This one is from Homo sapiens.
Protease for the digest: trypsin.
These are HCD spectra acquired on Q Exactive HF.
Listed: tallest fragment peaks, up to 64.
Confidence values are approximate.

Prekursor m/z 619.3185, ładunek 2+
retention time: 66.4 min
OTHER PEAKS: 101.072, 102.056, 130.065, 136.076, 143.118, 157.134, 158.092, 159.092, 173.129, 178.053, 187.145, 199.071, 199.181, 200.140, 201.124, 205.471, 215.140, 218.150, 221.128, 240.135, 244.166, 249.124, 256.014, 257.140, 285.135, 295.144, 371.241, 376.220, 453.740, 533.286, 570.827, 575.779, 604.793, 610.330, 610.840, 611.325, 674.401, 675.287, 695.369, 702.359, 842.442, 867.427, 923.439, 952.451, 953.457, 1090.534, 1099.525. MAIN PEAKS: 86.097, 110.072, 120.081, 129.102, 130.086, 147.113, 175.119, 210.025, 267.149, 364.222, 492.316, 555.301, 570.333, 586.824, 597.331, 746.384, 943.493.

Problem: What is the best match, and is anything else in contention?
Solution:
  FFTFEQYKK - very high, 98%

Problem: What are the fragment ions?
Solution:
y1 147.113
y5 695.369
y6 842.442
y7 943.493
b2 295.144
y1-18 129.102
y1-17 130.086
a2 267.149
imm(Q) 101.072
imm(E) 102.056
imm(F) 120.081
imm(Y) 136.076

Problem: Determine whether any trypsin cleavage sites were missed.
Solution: Missed cleavage count: 1; located after K8.

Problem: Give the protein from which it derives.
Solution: Mitochondrial 2-oxodicarboxylate carrier (SLC25A21, Q9BQT8), residues 91 to 99.

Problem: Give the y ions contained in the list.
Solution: y1, y5, y6 and y7.

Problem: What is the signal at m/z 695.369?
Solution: The annotation at m/z 695.369 is y5, which stands for the last 5 residues (EQYKK), charge 1+.